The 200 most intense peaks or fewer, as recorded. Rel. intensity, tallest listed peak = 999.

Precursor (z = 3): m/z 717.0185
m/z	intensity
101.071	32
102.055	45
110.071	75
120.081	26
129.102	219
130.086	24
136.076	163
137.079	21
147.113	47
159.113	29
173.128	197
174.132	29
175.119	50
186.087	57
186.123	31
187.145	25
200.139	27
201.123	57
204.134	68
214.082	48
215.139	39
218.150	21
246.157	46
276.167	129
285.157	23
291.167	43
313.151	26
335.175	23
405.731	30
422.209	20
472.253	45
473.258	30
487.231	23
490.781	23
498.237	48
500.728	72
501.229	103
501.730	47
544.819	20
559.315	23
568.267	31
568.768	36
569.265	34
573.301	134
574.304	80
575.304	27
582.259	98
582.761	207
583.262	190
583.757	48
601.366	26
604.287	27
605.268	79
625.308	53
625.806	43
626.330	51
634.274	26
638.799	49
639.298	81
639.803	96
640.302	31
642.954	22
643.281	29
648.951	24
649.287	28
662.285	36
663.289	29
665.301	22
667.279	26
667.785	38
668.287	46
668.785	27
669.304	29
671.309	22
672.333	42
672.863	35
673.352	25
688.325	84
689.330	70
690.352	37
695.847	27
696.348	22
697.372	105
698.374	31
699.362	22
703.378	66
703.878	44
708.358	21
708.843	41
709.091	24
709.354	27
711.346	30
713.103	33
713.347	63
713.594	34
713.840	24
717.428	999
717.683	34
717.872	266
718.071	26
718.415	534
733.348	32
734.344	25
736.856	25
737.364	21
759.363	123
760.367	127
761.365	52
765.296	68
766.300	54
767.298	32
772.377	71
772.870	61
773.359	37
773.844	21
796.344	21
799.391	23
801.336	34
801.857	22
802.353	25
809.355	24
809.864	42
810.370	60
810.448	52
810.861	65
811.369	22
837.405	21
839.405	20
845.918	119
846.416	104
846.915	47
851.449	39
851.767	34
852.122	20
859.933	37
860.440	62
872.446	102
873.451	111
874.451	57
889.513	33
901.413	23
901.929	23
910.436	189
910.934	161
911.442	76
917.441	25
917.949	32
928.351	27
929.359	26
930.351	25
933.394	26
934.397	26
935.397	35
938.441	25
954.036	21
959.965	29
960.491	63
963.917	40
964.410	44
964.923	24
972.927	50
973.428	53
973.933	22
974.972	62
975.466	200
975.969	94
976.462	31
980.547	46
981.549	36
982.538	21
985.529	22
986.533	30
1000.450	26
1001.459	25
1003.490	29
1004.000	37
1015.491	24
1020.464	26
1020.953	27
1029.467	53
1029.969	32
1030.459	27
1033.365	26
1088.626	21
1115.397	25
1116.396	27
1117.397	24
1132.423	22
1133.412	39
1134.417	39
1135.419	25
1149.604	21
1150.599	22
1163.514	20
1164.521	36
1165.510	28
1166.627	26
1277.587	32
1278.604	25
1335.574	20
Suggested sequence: TVDDFRHEYIIADTPEAR with an M+1 precursor (0.20); or TVDDFR[Deamidated]HEYIIADTPEAR (0.20); or none of these (0.60)
Deamidation and a 13C precursor both add about 1 Da.
Peak assignments (best match): 582.761 is b9++ M+1 | 173.128 is a2 | 583.262 is b9++ M+2 | 136.076 is imm(Y) | 573.301 is y5 | 760.367 is y7 M+1 | 759.363 is y7 | 873.451 is y8 M+1 | 501.229 is b8++ M+1 | 872.446 is y8 | 582.259 is b9++ | 639.803 is b10++ M+2 | 688.325 is y6 | 639.298 is b10++ M+1 | 574.304 is y5 M+1 | 110.071 is imm(H) | 500.728 is b8++ | 689.330 is y6 M+1 | 874.451 is y8 M+2 | 201.123 is b2 | 761.365 is y7 M+2 | 175.119 is y1 | 638.799 is b10++ | 501.730 is b8++ M+2 | 246.157 is y2 | 102.055 is imm(E) | 472.253 is y4 | 1164.521 is b9 M+1 | 640.302 is b10++ M+3 | 986.533 is y9 M+1 | 473.258 is y4 M+1 | 174.132 is a2 M+1 | 575.304 is y5 M+2 | 120.081 is imm(F) | 1000.450 is b8 | 1001.459 is b8 M+1 | 1015.491 is y17-NH3++ | 985.529 is y9 | 137.079 is imm(Y) M+1 | 1163.514 is b9

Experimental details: Biological source: Akkermansia muciniphila ATCC BAA-835. The digestion used trypsin. Run on Orbitrap Exploris 480, fragmented with HCD.